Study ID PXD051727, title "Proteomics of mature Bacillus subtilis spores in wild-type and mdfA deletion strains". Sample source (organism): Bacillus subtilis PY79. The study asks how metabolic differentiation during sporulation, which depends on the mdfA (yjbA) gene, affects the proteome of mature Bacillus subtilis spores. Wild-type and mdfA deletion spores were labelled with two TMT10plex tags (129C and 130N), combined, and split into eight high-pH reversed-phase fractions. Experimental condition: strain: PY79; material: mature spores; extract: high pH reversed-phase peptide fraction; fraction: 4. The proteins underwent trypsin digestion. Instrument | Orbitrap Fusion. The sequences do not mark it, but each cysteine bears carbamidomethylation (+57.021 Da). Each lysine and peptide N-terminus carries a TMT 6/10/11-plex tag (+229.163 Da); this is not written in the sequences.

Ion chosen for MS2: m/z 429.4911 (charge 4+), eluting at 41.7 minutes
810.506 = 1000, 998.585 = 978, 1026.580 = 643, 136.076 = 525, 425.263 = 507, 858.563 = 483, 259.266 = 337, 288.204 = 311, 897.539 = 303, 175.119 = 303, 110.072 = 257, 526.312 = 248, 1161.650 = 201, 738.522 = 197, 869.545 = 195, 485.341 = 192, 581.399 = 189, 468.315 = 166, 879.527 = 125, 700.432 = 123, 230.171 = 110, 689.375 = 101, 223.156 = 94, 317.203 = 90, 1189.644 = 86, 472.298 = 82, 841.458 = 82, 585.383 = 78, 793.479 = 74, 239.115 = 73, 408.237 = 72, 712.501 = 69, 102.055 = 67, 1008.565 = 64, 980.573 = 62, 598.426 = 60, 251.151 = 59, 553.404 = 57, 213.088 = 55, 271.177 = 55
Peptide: VRIPDSEYTHIR
Confidence: 99%
Chemical formula: C73[13C]4H124N21[15N]O22 | Precursor mass error: -0.7 ppm | Share of listed intensity explained: 81% | Cleavages seen: 9 of 11 | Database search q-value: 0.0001 | Protein: Flavohemoprotein (hmp, P49852)
Annotation: 175.119 [y1+] | 288.204 [y2+] | 425.263 [y3+] | 526.312 [y4+] | 689.375 [y5+] | 485.341 [b2+] | 598.426 [b3+] | 810.506 [b5+] | 897.539 [b6+] | 1026.580 [b7+] | 1189.644 [b8+] | 271.177 [y2-NH3+] | 408.237 [y3-NH3+] | 468.315 [b2-NH3+] | 581.399 [b3-NH3+] | 793.479 [b5-NH3+] | 879.527 [b6-H2O+] | 1008.565 [b7-H2O+] | 869.545 [a6+] | 998.585 [a7+] | 1161.650 [a8+] | 213.088 [PD internal] | 223.156 [HI-CO internal] | 239.115 [TH internal] | 251.151 [HI internal] | 102.055 [Imm-E] | 110.072 [Imm-H] | 136.076 [Imm-Y] | 230.171 [tag ion]